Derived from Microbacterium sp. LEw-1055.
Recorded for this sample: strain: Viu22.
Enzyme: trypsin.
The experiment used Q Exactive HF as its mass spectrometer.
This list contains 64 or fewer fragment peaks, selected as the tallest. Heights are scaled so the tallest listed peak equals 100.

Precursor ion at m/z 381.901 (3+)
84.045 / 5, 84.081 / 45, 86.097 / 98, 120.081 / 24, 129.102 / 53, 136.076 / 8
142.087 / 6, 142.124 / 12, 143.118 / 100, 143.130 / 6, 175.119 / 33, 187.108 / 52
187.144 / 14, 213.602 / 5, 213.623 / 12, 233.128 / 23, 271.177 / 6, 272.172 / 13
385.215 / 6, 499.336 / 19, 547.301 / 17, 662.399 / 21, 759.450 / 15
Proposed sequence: GILTPYKVPR
ID confidence: confident
Formula: C54H90N14O13 | Monoisotopic mass: 1142.6812 Da | Matched intensity: 59% | Residues whose order the peaks leave open: G1-T4, K7-V8
Annotated peaks: [(84.081, "imm. K-17"), (86.097, "imm. L/I"), (136.076, "imm. Y"), (143.118, "a2"), (175.119, "y1"), (272.172, "y2"), (499.336, "y4"), (662.399, "y5"), (759.450, "y6")]